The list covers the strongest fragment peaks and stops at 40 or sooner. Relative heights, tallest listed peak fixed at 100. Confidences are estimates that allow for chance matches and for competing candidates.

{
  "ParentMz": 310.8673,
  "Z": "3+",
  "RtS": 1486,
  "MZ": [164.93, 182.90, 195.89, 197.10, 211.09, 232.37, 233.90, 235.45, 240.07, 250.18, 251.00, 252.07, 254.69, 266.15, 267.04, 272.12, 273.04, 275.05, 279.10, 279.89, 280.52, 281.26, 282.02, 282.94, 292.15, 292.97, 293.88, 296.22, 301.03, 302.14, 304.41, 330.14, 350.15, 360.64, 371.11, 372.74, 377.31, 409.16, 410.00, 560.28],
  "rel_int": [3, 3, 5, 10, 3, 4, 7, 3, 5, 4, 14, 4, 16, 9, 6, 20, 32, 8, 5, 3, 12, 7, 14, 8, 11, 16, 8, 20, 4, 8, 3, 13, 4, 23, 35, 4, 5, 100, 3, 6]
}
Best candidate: LPVLHVPR
Confidence: 0.99
Modified residues: none | Calculated monoisotopic mass: 929.5811 Da | Backbone bonds with an ion: 5 of 7 | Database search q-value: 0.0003 | Species: Homo sapiens | Precursor neutral mass: 929.580 Da | Residues whose order the peaks leave open: V3-L4, P7-R8
Ions assigned: 211.09: b(2) | 254.69: y(4) 2+ | 272.12: y(2) | 273.04: y(7) 3+ | 280.52: b(5) 2+ | 282.02: a(3) | 292.15: b(3)-H2O | 330.14: b(6) 2+ | 360.64: y(6) 2+ | 371.11: y(3) | 409.16: y(7) 2+ | 560.28: b(5)

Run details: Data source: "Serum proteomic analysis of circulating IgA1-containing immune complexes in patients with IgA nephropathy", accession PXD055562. The sample material stems from Homo sapiens. Digestion: trypsin. Analysis was carried out on LTQ Orbitrap Velos. Fragment m/z values are accurate only to about 0.5.